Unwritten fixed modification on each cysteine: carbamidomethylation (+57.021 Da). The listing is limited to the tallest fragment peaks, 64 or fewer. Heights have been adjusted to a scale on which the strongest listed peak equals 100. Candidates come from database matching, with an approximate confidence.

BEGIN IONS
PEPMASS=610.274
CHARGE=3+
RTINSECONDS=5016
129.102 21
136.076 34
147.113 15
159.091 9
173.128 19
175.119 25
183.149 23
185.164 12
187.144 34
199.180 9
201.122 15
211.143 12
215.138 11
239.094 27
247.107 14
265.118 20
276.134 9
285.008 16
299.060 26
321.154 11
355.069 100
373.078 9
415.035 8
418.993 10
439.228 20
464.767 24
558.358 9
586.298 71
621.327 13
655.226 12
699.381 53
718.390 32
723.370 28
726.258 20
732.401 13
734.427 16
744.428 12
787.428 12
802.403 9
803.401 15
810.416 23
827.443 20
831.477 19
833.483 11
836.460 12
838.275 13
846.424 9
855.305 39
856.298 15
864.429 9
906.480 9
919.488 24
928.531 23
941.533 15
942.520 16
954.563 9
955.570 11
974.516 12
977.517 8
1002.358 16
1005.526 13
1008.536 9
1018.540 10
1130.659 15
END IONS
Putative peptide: CNEHNAEFQIFTYR
Certainty: secure
Molecular formula: C80H113N23O25S
Cleavages seen: 8 of 13
From protein: Thioredoxin domain-containing protein (MEDL_39395, A0A8S3T5W7)
Protein positions: 69-82
Species: Mytilus edulis
Observed mass: 1827.800 Da
Order not fixed by the main ion series: C1-N5, T12-Y13
Matched peaks: 586.298 -> y4; 699.381 -> y5; 855.305 -> b7; 136.076 -> imm. Y; 175.119 -> y1; 810.416 -> y6-17; 439.228 -> y3; 827.443 -> y6; 726.258 -> b6; 1002.358 -> b8; 838.275 -> b7-17; 655.226 -> b5; 974.516 -> y7; 321.154 -> y2-17
Further peaks fit a co-eluting peptide: EYPLCAVQLK (2+), giving 147.113 -> y1; 558.358 -> y5; 718.390 -> y6; 831.477 -> y7; 928.531 -> y8

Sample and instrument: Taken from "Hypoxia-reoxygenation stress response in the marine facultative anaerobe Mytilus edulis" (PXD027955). Source organism: Mytilus edulis. Sample details: material: digestive gland mitochondria; extract: phosphoprotein enrichment; treatment: hypoxia-reoxygenation (10 min anoxia, 15 min reoxygenation). Proteolysis was carried out with trypsin. The mass spectrometer used for acquisition was Q Exactive.